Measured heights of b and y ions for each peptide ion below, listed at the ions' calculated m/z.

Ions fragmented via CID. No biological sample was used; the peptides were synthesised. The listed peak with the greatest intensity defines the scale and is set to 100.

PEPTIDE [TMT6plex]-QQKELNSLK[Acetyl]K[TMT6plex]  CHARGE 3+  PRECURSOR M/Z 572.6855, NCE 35
'188.642','4'(y1(2+)) '273.694','13'(y2(2+)) '307.695','1'(b3(2+)) '330.236','17'(y3(2+)) '358.229','1'(b1) '372.216','5'(b4(2+)) '373.752','11'(y4(2+)) '376.276','93'(y1) '428.758','17'(b5(2+)) '430.774','5'(y5(2+))
'485.780','12'(b6(2+)) '486.287','12'(b2) '487.316','15'(y6(2+)) '529.296','20'(b7(2+)) '546.381','100'(y2) '551.837','54'(y7(2+)) '585.838','9'(b8(2+)) '614.382','6'(b3) '615.885','6'(y8(2+)) '659.465','20'(y3)
'670.890','13'(b9(2+)) '679.914','2'(y9(2+)) '743.425','59'(b4) '746.497','21'(y4) '856.509','8'(b5) '860.540','18'(y5) '970.552','7'(b6) '973.624','4'(y6) '1057.584','2'(b7) '1170.668','4'(b8)

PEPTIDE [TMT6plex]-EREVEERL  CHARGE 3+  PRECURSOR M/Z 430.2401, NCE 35
'258.161','20'(b2(2+)) '288.203','20'(y2) '322.682','80'(b3(2+)) '323.182','40'(y5(2+)) '372.216','40'(b4(2+)) '417.246','80'(y3) '436.737','100'(b5(2+)) '501.259','100'(b6(2+)) '546.288','60'(y4) '645.357','40'(y5)

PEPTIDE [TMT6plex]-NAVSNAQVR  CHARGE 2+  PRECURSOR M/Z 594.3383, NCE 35
'175.119','16'(y1) '274.187','7'(y2) '337.683','1'(y6(2+)) '344.213','59'(b1) '387.217','29'(y7(2+)) '402.246','8'(y3) '415.250','71'(b2) '422.735','2'(y8(2+)) '473.283','14'(y4) '514.319','100'(b3)
'587.326','11'(y5) '601.351','19'(b4) '674.358','77'(y6) '715.394','53'(b5) '773.426','70'(y7) '786.431','48'(b6) '844.464','75'(y8) '914.489','86'(b7) '1013.558','51'(b8)